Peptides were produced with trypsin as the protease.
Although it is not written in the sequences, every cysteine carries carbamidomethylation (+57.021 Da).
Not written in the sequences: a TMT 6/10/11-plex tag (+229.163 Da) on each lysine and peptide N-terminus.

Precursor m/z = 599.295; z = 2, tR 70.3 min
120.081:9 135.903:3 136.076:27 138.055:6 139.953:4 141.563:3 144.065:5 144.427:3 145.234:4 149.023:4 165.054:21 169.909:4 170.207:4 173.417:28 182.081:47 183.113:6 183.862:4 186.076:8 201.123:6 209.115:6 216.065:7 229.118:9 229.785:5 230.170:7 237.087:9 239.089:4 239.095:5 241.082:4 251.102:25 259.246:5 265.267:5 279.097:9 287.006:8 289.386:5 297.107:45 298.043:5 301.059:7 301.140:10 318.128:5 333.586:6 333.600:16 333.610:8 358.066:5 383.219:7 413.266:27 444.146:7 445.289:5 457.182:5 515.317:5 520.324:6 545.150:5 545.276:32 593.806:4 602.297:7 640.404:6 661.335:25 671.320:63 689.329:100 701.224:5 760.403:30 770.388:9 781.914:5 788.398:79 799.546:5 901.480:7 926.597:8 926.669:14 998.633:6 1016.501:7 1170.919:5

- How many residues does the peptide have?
  Its length is 9 residues.

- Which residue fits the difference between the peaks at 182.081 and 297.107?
  Spacing 115.026 -> aspartate (D), residue mass 115.027.

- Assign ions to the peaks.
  {"b5": 689.329, "b6": 788.398, "b5-H2O": 671.320, "y1": 182.081, "y2": 297.107, "b3": 545.276, "a6": 760.403, "imm Y": 136.076, "a5": 661.335, "y2-H2O": 279.097, "int. ID": 229.118, "b6-H2O": 770.388, "b7": 901.480, "b8": 1016.501, "cleaved tag": 230.170, "b4": 602.297, "int. ID-CO": 201.123}

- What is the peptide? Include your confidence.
  1. AEDGSVIDY - 99%

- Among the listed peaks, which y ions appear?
  y1 and y2.